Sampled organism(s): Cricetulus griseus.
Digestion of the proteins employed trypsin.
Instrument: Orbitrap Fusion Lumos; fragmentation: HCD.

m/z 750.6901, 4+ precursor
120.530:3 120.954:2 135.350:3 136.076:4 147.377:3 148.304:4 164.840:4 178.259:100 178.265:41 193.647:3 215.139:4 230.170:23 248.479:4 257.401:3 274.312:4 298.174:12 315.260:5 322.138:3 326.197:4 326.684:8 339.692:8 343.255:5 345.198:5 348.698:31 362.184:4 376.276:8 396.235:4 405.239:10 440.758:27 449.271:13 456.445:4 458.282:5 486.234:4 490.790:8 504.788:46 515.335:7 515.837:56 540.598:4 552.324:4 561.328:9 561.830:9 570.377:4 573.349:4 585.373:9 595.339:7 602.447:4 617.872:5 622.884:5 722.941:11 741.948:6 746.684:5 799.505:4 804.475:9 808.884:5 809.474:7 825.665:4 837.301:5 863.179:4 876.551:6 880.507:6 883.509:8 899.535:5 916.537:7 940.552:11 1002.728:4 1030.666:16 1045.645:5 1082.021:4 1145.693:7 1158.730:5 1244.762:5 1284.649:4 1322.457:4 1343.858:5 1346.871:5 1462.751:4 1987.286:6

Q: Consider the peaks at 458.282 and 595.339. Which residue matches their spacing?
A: The interval measures 137.057 and matches histidine (H), residue mass 137.059.

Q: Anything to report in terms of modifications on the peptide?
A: Yes. Present: a TMT 6/10/11-plex tag on the N-terminus, a TMT 6/10/11-plex tag on K19 and a TMT 6/10/11-plex tag on K21.

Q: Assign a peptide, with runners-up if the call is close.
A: (+229.16)-DIHTLAQLISAYSLVDPEK(+229.16)AK(+229.16)
Reliability: 99%

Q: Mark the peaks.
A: y1+ 376.276 | y5+ 1030.666 | y5++ 515.837 | y6+ 1145.693 | y6++ 573.349 | y7+ 1244.762 | y7++ 622.884 | y9++ 722.941 | y10++ 804.475 | y12++ 883.509 | b1+ 345.198 | b2+ 458.282 | b3+ 595.339 | b3++ 298.174 | b4++ 348.698 | b5+ 809.474 | b5++ 405.239 | b6+ 880.507 | b6++ 440.758 | b7++ 504.788 | b8++ 561.328 | b9++ 617.872 | b4-H2O++ 339.692 | b5-H2O++ 396.235 | b8-H2O++ 552.324 | int TL 215.139 | int SAY 322.138 | immonium Y 136.076 | whole tag 230.170 | b8++ M+1 561.830
Probably co-isolated: (+229.16)-LINLTDILK(+229.16)/2 at m/z 750.99, with b3+ 570.377 | y3+ 602.447 | b6+ 899.535 | y7+ 1045.645 | y8+ 1158.730